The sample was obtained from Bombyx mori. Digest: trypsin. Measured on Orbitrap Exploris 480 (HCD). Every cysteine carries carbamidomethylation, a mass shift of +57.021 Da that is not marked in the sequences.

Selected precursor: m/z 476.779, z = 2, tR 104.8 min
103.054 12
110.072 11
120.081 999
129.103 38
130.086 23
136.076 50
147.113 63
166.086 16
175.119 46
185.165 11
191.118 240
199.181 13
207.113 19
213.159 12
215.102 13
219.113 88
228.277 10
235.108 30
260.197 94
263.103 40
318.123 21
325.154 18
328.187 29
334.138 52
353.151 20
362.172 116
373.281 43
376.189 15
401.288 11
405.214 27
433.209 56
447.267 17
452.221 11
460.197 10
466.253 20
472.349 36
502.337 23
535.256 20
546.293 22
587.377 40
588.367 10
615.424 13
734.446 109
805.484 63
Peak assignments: 147.113 [y1], 260.197 [y2], 373.281 [y3], 472.349 [y4], 587.377 [y5], 734.446 [y6], 805.484 [y7], 219.113 [b2], 129.103 [y1-H2O], 130.086 [y1-NH3], 191.118 [a2], 185.165 [int. VI-CO], 213.159 [int. VI], 215.102 [int. DV], 235.108 [int. FD-CO], 263.103 [int. FD], 328.187 [int. DVI], 334.138 [int. AFD], 362.172 [int. FDV], 433.209 [int. AFDV], 120.081 [F immonium]
Top candidate: FAFDVILK
P(correct): 99%
Also possible: nothing close
Modifications: none | Formula: C48H73N9O11 | Bond coverage: 7 of 7 | Observed mass: 951.543 Da | Order not fixed by the main ion series: none